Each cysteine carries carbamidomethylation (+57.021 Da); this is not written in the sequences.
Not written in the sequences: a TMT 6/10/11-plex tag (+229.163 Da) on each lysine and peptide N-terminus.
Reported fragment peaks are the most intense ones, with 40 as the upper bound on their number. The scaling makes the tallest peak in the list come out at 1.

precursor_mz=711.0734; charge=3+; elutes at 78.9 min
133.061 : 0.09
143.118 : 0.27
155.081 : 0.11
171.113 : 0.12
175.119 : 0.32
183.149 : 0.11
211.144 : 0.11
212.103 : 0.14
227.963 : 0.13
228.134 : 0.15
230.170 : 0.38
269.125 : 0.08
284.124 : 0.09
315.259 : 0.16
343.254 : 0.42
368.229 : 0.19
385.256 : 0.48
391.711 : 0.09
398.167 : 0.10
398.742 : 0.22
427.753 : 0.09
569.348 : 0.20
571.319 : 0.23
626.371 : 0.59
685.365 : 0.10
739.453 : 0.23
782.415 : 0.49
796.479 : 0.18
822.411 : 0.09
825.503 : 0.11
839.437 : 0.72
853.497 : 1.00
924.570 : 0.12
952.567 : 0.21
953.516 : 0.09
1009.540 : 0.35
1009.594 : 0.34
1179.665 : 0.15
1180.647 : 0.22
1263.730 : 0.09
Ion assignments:
- internal GL-CO, 143.118
- internal GP, 155.081
- internal GL, 171.113
- y1, 175.119
- internal PL-CO, 183.149
- internal PL, 211.144
- internal PN, 212.103
- internal GLG, 228.134
- cleaved tag, 230.170
- internal GPN, 269.125
- internal PEG, 284.124
- a1, 315.259
- b1, 343.254
- y3-NH3, 368.229
- y3, 385.256
- y7²⁺, 391.711
- internal PNGE, 398.167
- b3, 569.348
- y5, 571.319
- b4, 626.371
- y6, 685.365
- b5, 739.453
- y7, 782.415
- b6, 796.479
- y8-NH3, 822.411
- a7, 825.503
- y8, 839.437
- b7, 853.497
- a8, 924.570
- b8, 952.567
- y10, 1009.540
- b9, 1009.594
Hits:
- LPEGLGGVGIGLGPNGEPLR: 0.99
PTMs: only the fixed ones
Share of listed intensity explained: 89%
Bonds covered: 15 of 19
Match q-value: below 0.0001
Taxon: Drosophila melanogaster
Observed mass: 2130.198 Da
Order taken from the database: P2-E3, G11-L12, G16-E17, P18-L19

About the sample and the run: Sample: Drosophila melanogaster. Recorded for this sample: material: embryos; time: 18-24 h after egg laying; extract: anti-HA immunoprecipitation; mixed conditions: BRWD3-HA IP and Oregon-R control IP, 3 replicates each. The protease used was trypsin. Acquired on Orbitrap Fusion with HCD.